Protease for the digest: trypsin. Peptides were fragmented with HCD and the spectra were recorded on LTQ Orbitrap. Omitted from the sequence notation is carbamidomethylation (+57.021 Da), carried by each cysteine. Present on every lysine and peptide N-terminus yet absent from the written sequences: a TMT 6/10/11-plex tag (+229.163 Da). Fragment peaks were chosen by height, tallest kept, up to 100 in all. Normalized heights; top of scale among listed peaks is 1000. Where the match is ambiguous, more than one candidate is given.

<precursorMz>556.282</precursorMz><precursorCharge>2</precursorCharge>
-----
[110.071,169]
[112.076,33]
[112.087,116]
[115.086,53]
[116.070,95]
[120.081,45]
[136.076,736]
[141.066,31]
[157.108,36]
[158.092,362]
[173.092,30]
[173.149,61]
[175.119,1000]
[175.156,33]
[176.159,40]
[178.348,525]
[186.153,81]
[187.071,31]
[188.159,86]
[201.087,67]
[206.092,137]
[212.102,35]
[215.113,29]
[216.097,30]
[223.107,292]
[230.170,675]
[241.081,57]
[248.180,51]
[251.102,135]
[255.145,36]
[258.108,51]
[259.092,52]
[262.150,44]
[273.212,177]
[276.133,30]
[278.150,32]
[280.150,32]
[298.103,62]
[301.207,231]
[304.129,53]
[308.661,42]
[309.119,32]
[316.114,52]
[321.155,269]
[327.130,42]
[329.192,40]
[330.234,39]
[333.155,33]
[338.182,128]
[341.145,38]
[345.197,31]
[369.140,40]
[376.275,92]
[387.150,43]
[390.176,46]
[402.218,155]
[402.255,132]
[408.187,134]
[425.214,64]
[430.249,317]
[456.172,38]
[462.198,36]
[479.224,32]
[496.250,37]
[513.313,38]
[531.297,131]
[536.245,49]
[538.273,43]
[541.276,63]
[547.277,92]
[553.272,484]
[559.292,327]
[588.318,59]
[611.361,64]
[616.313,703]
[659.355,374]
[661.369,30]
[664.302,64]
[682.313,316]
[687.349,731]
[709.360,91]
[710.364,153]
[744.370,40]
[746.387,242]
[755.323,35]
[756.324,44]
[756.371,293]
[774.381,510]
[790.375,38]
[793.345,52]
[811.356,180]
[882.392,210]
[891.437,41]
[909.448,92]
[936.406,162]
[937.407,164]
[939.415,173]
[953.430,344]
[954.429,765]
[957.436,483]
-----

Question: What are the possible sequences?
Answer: AEEGASYR
Posterior probability: 99%

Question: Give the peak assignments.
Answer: {"112.087": "immonium R-NH3", "136.076": "immonium Y", "157.108": "y1-H2O", "158.092": "y1-NH3", "175.119": "y1", "187.071": "internal EG", "216.097": "internal GAS", "223.107": "internal SY-CO", "230.170": "tag ion", "241.081": "internal EE-H2O", "251.102": "internal SY", "258.108": "internal EGA", "259.092": "internal EE", "273.212": "a1", "298.103": "internal EEG-H2O", "301.207": "b1", "316.114": "internal EEG", "321.155": "y2-NH3", "338.182": "y2", "387.150": "internal EEGA", "402.255": "a2", "408.187": "y3-NH3", "425.214": "y3", "430.249": "b2", "479.224": "y4-NH3", "496.250": "y4", "531.297": "a3", "536.245": "y5-NH3", "541.276": "b3-H2O", "547.277": "precursor-H2O^2", "553.272": "y5", "559.292": "b3", "588.318": "a4", "616.313": "b4", "659.355": "a5", "664.302": "y6-H2O", "682.313": "y6", "687.349": "b5", "746.387": "a6", "756.371": "b6-H2O", "774.381": "b6", "793.345": "y7-H2O", "811.356": "y7"}

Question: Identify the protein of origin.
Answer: DNA polymerase epsilon catalytic subunit A (POLE, Q07864, Homo sapiens), residues 1375 to 1382.

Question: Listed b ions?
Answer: b1, b2, b3, b4, b5 and b6.

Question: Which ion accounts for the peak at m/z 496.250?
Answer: m/z 496.250, ion y4, the last 4 residues (ASYR), charge 1+.